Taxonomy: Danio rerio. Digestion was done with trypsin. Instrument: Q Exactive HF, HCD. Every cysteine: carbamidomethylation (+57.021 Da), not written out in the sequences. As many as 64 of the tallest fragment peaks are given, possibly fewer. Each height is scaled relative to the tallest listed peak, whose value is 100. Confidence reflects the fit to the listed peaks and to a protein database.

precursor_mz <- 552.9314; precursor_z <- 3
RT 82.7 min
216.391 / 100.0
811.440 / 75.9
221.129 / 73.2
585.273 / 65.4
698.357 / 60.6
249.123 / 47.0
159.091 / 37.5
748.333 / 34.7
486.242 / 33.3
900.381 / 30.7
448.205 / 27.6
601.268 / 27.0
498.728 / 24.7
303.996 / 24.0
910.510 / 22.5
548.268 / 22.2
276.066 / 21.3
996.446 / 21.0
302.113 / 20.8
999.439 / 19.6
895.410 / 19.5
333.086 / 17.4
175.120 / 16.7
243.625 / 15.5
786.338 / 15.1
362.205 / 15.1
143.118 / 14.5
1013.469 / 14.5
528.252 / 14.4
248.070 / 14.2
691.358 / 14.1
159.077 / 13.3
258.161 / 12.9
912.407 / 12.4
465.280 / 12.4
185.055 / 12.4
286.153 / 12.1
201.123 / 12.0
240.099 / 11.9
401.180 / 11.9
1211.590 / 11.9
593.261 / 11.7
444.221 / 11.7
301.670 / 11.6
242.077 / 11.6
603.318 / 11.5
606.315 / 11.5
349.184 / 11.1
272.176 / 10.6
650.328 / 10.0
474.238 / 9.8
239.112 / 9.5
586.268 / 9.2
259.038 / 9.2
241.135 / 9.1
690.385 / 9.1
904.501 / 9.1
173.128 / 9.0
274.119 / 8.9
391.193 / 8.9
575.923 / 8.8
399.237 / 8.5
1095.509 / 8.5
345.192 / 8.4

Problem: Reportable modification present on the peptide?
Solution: Nope.

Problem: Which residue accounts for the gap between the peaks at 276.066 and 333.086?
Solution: With a residue mass of 57.021, glycine (G) matches the gap of 57.020.

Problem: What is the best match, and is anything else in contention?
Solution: DCGIDWVILGHSER - 99%

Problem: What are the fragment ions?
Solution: y7 = 811.440, y5 = 585.273, y6 = 698.357, imm W = 159.091, y8 = 910.510, b2 = 276.066, b3 = 333.086, y1 = 175.120, y4 = 528.252, a2 = 248.070, y12²⁺ = 691.358, y2-H2O = 286.153, int. DWV = 401.180, y10²⁺ = 606.315, y3 = 391.193, int. WVI = 399.237